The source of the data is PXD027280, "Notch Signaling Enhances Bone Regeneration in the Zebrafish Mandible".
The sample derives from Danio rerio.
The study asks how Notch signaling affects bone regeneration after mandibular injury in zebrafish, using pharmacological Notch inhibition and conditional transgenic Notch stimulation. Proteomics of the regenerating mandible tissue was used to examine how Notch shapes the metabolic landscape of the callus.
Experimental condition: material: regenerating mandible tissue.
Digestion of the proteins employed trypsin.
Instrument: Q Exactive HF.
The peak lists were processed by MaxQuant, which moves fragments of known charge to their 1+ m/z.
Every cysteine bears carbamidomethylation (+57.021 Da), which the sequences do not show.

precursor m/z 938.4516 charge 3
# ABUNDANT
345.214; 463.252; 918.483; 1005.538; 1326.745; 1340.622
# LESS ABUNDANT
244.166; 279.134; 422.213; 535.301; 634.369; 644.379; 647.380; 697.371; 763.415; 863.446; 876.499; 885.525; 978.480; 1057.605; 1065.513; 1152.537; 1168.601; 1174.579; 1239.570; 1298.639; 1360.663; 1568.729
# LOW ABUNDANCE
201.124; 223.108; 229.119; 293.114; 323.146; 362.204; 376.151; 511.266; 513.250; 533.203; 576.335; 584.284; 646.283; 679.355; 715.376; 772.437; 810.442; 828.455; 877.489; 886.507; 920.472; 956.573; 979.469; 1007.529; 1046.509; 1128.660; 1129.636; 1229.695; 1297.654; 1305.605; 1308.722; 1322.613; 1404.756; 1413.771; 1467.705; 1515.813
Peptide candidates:
* ALSWGSLLGCSIDITSSSDSEAITSQK	99%
Mods: only the fixed ones | Formula: C118H193N31O46S | Theoretical neutral mass: 2812.3437 Da | Explained intensity: 34% | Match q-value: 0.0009 | From protein: Calpain 2, (M/II) large subunit, like isoform X1 (capn2l, A0AC58II07) | Residues: 231-257 | Species: Danio rerio | Measured neutral mass: 2812.333 Da | Order not fixed by the main ion series: A1-L7, G9-I12, S20-E21, S25-K27
Annotation: 244.166 a3, 362.204 y3, 463.252 y4, 576.335 y5, 584.284 b6-18, 647.380 y6, 697.371 b7-18, 715.376 b7, 810.442 b8-18, 828.455 b8, 863.446 y8, 978.480 y9, 1065.513 y10, 1152.537 y11, 1239.570 y12, 1322.613 y13-18, 1340.622 y13, 1360.663 b13, 1568.729 y15